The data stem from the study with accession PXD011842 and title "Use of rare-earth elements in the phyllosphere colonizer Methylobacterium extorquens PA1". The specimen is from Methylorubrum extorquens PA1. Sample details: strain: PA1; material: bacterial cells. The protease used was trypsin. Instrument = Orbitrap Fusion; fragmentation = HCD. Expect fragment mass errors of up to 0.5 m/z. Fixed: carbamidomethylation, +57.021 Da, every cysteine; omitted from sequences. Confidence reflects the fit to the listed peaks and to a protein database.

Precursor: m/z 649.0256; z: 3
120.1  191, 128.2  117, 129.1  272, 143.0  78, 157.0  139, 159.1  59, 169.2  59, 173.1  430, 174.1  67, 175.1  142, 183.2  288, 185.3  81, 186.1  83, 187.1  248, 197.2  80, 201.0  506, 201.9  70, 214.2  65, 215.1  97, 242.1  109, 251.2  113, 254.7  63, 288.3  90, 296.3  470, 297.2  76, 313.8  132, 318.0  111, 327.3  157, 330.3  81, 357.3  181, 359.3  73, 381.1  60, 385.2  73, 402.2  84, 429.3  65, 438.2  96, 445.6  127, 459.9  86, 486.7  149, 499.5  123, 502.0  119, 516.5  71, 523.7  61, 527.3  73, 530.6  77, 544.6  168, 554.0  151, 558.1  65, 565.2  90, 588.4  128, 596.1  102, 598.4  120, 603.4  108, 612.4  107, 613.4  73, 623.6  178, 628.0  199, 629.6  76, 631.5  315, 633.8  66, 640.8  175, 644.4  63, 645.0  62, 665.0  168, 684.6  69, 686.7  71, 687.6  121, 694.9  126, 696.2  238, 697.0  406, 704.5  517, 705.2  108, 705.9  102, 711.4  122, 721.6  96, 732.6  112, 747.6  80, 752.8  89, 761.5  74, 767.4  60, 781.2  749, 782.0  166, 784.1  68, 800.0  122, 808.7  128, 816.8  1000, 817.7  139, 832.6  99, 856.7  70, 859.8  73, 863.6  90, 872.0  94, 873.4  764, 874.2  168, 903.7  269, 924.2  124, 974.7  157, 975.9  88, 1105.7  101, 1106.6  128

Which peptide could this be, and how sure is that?
VTLAGIEGVMAAKPVFADR
Chance of being right: 99%

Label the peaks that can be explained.
  120.1 immonium F
  173.1 a2
  175.1 y1
  183.2 b2-18
  201.0 b2
  296.3 b3-18
  385.2 b4
  631.5 y12^2
  684.6 b7
  696.2 y13^2
  704.5 y6
  752.8 y14^2
  781.2 y15^2
  784.1 b16-18^2
  816.8 y16^2
  832.6 y7
  873.4 y17^2
  903.7 y8
  974.7 y9
  1105.7 y10

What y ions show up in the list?
y1, y6, y7, y8, y9, y10, y12, y13, y14, y15, y16 and y17.

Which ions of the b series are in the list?
b2, b4 and b7.